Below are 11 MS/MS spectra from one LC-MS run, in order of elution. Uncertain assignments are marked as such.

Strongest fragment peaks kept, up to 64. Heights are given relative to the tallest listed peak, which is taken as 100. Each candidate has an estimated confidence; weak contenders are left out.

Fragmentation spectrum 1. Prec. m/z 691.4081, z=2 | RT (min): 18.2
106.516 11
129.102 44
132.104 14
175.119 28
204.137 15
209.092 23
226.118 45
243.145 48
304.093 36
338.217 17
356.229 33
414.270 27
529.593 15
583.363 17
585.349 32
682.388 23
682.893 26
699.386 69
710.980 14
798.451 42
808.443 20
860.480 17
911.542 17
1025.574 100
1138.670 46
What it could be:
1) NKINLVNPANKR picked at isotope +1 0.99
Cleavages seen: 7 of 11; Neutral mass: 1380.802 Da (M+1 peak); Order not shown by the fragments: N1-K2, P8-K11
Peak labels: 175.119 is y1, 226.118 is b2-17, 243.145 is b2, 338.217 is b3-18, 356.229 is b3, 583.363 is b5, 585.349 is y5, 682.388 is precursor-17(2+), 682.893 is precursor-17(2+) isotope, 699.386 is y6, 798.451 is y7, 911.542 is y8, 1025.574 is y9, 1138.670 is y10

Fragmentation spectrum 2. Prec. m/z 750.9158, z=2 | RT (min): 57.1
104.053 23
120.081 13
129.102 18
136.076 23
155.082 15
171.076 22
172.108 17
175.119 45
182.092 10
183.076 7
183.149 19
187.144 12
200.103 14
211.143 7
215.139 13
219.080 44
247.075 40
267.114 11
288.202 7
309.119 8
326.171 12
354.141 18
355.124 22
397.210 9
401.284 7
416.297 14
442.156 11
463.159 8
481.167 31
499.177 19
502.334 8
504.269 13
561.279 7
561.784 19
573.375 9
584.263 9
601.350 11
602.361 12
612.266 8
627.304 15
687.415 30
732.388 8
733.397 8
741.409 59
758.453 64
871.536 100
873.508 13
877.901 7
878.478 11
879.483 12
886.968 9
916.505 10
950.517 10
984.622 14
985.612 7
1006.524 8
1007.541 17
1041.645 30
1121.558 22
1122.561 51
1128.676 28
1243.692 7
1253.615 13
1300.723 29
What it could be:
1) QAGDSGILANATLLR picked at isotope +1 0.99
Cleavages seen: 13 of 14; Protein: Exodeoxyribonuclease-5 (SAMN05192540_0041, A0A1H4J2G0); Neutral mass: 1499.817 Da (M+1 peak); Order not shown by the fragments: Q1-A2
Peak labels: 172.108 is a2, 175.119 is y1, 182.092 is b2-18, 183.076 is b2-17, 187.144 is internal TL-28, 200.103 is b2, 215.139 is internal TL, 288.202 is y2, 354.141 is b4-18, 355.124 is b4-17, 401.284 is y3, 442.156 is b5-17, 499.177 is b6-17, 502.334 is y4, 573.375 is y5, 612.266 is b7-17, 687.415 is y6, 741.409 is precursor-18(2+), 758.453 is y7, 871.536 is y8, 984.622 is y9, 1041.645 is y10, 1128.676 is y11, 1243.692 is y12, 1300.723 is y13

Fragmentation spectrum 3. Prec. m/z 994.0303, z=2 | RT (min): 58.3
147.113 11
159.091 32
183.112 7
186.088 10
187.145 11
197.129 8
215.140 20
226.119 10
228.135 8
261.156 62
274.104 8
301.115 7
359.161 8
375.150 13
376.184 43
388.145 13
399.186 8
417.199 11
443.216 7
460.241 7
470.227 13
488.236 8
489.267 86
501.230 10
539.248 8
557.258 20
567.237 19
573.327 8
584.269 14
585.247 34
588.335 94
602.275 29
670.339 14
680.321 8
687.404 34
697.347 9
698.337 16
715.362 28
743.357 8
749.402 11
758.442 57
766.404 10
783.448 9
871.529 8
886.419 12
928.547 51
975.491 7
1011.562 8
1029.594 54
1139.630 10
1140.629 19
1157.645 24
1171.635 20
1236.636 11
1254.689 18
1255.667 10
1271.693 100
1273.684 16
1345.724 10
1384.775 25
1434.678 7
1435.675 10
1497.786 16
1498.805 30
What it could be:
1) LTSDANINQTGIAVVLDNK picked at isotope +1 0.99
Cleavages seen: 16 of 18; Neutral mass: 1986.046 Da (M+1 peak); Order not shown by the fragments: L1-T2, S3-D4
Peak labels: 147.113 is y1, 186.088 is internal AN, 187.145 is a2, 197.129 is b2-18, 215.140 is b2, 228.135 is internal NI, 261.156 is y2, 274.104 is internal SDA, 301.115 is internal DAN, 359.161 is y3-17, 375.150 is internal TSDA, 376.184 is y3, 388.145 is internal SDAN, 399.186 is b4-18, 417.199 is b4, 460.241 is a5, 470.227 is b5-18, 488.236 is b5, 489.267 is y4, 584.269 is b6-18, 585.247 is b6-17, 588.335 is y5, 602.275 is b6, 687.404 is y6, 697.347 is b7-18, 698.337 is b7-17, 715.362 is b7, 758.442 is y7, 871.529 is y8, 928.547 is y9, 1029.594 is y10, 1139.630 is y11-18, 1140.629 is y11-17, 1157.645 is y11, 1271.693 is y12, 1384.775 is y13, 1497.786 is b15

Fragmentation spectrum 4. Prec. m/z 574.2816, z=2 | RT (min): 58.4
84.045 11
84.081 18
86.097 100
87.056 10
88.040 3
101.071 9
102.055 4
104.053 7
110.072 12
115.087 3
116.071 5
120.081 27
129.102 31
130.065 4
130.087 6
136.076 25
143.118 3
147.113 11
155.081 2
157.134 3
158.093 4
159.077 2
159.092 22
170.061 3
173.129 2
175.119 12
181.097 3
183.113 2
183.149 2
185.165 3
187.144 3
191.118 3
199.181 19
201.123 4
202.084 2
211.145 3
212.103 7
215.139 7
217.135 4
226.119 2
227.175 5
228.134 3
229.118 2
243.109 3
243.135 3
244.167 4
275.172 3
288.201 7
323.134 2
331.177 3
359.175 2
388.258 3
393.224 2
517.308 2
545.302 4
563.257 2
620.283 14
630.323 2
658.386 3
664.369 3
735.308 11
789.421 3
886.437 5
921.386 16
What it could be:
1) LLWDGE(+14.02)NMR 0.85
Error: -0.5 ppm; Cleavages seen: 5 of 8; Neutral mass: 1146.549 Da; Order not shown by the fragments: E6-M8
Peak labels: 86.097 is immonium L/I, 87.056 is immonium N, 88.040 is immonium D, 104.053 is immonium M, 158.093 is y1-17, 159.092 is immonium W, 175.119 is y1, 199.181 is a2, 227.175 is b2, 563.257 is y4, 620.283 is y5, 735.308 is y6, 921.386 is y7

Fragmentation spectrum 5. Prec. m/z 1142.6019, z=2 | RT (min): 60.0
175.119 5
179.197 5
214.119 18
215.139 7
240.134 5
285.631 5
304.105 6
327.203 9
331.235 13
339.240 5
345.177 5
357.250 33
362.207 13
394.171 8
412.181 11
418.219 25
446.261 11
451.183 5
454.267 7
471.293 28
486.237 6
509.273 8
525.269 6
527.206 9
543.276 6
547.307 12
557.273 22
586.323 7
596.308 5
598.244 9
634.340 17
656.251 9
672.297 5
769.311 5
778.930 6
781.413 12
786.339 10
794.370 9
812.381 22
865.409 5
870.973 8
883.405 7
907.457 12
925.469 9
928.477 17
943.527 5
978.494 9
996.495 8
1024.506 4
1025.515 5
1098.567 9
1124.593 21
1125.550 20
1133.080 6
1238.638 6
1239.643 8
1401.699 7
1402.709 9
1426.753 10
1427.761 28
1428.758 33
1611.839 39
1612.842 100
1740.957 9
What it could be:
1) VNISEKPLYITAQELYGSTR picked at isotope +2 0.90
Cleavages seen: 9 of 19; Neutral mass: 2283.189 Da (M+2 peak); Order not shown by the fragments: V1-N2, S4-E5, P7-L8, A12-T19
Peak labels: 175.119 is y1, 214.119 is b2, 327.203 is b3, 525.269 is b5-18, 543.276 is b5, 1024.506 is y9, 1025.515 is y9 isotope, 1125.550 is y10, 1238.638 is y11, 1239.643 is y11 isotope, 1401.699 is y12, 1402.709 is y12 isotope, 1611.839 is y14, 1612.842 is y14 isotope

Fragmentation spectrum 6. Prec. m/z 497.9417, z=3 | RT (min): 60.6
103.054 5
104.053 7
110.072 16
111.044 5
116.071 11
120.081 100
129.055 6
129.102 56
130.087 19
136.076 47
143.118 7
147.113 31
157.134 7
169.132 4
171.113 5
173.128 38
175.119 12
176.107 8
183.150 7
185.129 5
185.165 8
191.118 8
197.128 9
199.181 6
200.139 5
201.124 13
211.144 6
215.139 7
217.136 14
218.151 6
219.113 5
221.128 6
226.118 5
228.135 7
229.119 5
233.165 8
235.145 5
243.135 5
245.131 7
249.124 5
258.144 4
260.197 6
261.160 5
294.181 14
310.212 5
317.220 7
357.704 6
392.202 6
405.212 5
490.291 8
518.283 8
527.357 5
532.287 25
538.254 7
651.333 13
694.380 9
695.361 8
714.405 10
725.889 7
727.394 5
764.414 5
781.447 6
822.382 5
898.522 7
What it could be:
1) MIFLQGSPVLEEK picked at isotope +1 0.50
Neutral mass: 1490.803 Da (M+1 peak)
Peak labels: 104.053 is immonium M, 120.081 is immonium F, 129.102 is y1-18, 130.087 is y1-17, 147.113 is y1, 217.136 is a2, 245.131 is b2, 258.144 is y2-18, 310.212 is internal PVL, 357.704 is y6(2+), 392.202 is b3, 518.283 is y4, 714.405 is y6

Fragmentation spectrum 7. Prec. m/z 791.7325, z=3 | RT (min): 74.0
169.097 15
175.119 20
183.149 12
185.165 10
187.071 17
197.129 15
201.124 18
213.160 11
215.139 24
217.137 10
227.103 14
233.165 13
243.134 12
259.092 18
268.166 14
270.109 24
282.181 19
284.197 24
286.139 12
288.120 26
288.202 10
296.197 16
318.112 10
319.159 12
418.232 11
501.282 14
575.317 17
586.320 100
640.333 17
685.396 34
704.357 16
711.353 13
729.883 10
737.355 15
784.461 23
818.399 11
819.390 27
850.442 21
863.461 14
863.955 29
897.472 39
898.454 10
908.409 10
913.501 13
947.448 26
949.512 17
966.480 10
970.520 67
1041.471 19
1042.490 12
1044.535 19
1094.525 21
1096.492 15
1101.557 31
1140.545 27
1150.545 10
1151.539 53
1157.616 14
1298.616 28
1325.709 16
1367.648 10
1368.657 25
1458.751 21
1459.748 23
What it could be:
1) EIEEPITDNVLM(+15.99)GEVVPAVGDK picked at isotope +3 0.98
Cleavages seen: 11 of 21; Neutral mass: 2372.176 Da (M+3 peak); Order not shown by the fragments: E1-I2, E3-I6, T7-N9, L11-M12, P17-A18, G20-K22
Peak labels: 215.139 is a2, 243.134 is b2, 268.166 is internal VPA, 286.139 is internal GEV, 296.197 is internal VVP, 319.159 is y3, 418.232 is y4, 586.320 is y6, 640.333 is internal PITDNV, 685.396 is y7, 711.353 is b6, 784.461 is y8, 913.501 is y9, 970.520 is y10, 1041.471 is b9, 1140.545 is b10

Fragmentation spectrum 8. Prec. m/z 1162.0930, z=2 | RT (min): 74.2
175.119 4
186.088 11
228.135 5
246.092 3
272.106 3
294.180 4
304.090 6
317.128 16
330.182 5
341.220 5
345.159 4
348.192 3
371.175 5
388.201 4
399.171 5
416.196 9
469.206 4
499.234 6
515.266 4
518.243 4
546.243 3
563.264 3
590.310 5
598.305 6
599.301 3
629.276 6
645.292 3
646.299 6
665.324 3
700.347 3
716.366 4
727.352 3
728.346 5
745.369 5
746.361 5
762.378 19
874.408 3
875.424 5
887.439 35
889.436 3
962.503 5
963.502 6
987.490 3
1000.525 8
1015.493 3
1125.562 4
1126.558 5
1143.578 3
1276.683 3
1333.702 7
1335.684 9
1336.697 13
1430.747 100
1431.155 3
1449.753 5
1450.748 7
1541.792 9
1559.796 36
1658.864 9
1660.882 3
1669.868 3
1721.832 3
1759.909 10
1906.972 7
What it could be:
1) ANMVFTVEPGIYIPAENMGIR picked at isotope +1 0.99
Cleavages seen: 13 of 20; Neutral mass: 2322.171 Da (M+1 peak); Order not shown by the fragments: A1-N2, I11-Y12, P14-E16, N17-I20
Peak labels: 175.119 is y1, 186.088 is b2, 246.092 is internal NM, 317.128 is b3, 330.182 is internal VFT-18, 345.159 is internal NMV, 348.192 is internal VFT, 388.201 is a4, 399.171 is b4-17, 416.196 is b4, 546.243 is b5-17, 563.264 is b5, 590.310 is y5, 646.299 is b6-18, 745.369 is b7-18, 746.361 is b7-17, 874.408 is b8-18, 887.439 is y8, 1000.525 is y9, 1276.683 is y11, 1333.702 is y12, 1430.747 is y13, 1541.792 is y14-18, 1559.796 is y14, 1658.864 is y15, 1759.909 is y16, 1906.972 is y17

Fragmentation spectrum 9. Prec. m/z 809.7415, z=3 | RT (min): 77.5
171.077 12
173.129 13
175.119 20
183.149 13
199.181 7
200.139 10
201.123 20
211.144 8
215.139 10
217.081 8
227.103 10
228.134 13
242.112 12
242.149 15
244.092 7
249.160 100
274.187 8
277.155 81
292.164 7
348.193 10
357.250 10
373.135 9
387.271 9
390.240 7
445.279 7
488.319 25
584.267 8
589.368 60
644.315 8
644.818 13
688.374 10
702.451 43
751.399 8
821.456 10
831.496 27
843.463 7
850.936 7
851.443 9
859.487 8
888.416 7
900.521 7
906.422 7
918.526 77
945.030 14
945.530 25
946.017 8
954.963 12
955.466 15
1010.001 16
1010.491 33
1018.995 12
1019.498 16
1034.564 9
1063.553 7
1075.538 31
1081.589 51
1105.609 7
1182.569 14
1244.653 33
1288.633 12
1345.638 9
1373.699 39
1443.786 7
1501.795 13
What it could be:
1) YLIQDEYKEYYSELTTIVR picked at isotope +1 0.99
Cleavages seen: 15 of 18; Neutral mass: 2426.203 Da (M+1 peak); Order not shown by the fragments: Y1-L2, D5-Y7
Peak labels: 175.119 is y1, 215.139 is internal LT, 217.081 is internal SE, 242.149 is internal IQ, 244.092 is internal QD, 249.160 is a2, 274.187 is y2, 277.155 is b2, 292.164 is internal YK, 373.135 is internal QDE, 387.271 is y3, 390.240 is b3, 488.319 is y4, 589.368 is y5, 702.451 is y6, 751.399 is y12(2+), 831.496 is y7, 900.521 is y8-18, 918.526 is y8, 954.963 is y15(2+), 955.466 is y15(2+) isotope, 1010.491 is y16-17(2+), 1018.995 is y16(2+), 1019.498 is y16(2+) isotope, 1075.538 is y17(2+), 1081.589 is y9, 1182.569 is b9, 1244.653 is y10, 1345.638 is b10, 1373.699 is y11, 1501.795 is y12

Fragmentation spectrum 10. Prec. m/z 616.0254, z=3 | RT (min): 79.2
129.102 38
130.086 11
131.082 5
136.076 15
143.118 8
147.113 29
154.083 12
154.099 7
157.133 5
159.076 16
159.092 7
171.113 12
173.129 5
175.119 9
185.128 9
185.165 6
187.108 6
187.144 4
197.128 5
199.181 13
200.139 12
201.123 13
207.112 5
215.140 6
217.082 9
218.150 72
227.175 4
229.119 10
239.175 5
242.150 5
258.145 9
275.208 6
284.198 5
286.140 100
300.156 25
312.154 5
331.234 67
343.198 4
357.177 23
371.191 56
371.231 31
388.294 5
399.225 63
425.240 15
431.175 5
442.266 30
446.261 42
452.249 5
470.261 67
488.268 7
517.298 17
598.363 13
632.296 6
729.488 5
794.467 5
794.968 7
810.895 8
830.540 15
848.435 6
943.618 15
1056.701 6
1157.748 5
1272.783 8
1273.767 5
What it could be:
1) TGVTDVDTLLTEIVLKK picked at isotope +1 0.90
Cleavages seen: 11 of 16; Neutral mass: 1845.054 Da (M+1 peak); Order not shown by the fragments: T1-G2, T4-V6, E12-V14
Peak labels: 129.102 is y1-18, 130.086 is y1-17, 131.082 is a2, 147.113 is y1, 159.076 is b2, 258.145 is b3, 275.208 is y2, 388.294 is y3, 729.488 is y6, 794.467 is y14(2+), 794.968 is y14(2+) isotope, 830.540 is y7, 943.618 is y8, 1056.701 is y9, 1157.748 is y10, 1272.783 is y11

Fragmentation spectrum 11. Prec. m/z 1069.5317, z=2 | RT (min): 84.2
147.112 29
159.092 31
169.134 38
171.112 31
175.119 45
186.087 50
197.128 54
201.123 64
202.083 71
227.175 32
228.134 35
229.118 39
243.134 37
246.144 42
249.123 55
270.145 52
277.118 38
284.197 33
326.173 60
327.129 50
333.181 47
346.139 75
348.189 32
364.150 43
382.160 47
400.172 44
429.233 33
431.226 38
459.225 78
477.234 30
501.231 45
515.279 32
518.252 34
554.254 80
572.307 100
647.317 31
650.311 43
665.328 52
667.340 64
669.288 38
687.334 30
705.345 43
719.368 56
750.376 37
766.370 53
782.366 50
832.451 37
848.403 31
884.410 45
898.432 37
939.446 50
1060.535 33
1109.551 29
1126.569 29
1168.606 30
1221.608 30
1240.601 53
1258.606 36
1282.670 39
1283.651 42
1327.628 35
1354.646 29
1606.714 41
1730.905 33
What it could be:
1) EFSLLDPDNNLLTFGQSNI picked at isotope +1 0.95
Cleavages seen: 10 of 18; Neutral mass: 2137.049 Da (M+1 peak); Order not shown by the fragments: E1-F2, L5-D6, P7-L11, G15-Q16, N18-I19
Peak labels: 228.134 is y2-18, 229.118 is y2-17, 246.144 is y2, 249.123 is a2, 277.118 is b2, 326.173 is internal LDP, 327.129 is internal PDN, 333.181 is y3, 346.139 is b3-18, 348.189 is internal FSL, 364.150 is b3, 429.233 is internal SLLD, 459.225 is b4-18, 477.234 is b4, 501.231 is y5-17, 518.252 is y5, 554.254 is internal PDNNL, 572.307 is b5-18, 647.317 is y6-18, 665.328 is y6, 667.340 is internal PDNNLL, 687.334 is b6-18, 705.345 is b6, 766.370 is y7, 1240.601 is b11-18, 1258.606 is b11, 1354.646 is b12-17

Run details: Taxonomy: Maribacter sp. MAR_2009_72. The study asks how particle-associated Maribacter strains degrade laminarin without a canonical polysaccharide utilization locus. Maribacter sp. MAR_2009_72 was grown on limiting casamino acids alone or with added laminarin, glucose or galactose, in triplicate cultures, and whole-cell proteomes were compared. The sample: strain: MAR_2009_72 (DSM 29384); material: cells; medium: HaHa_100V with 0.3 g/L casamino acids; treatment: galactose; dose: 2 g/L; time: harvest at OD600 0.25. Protein digestion was performed with trypsin. How were the spectra acquired? On Q Exactive HF, using HCD.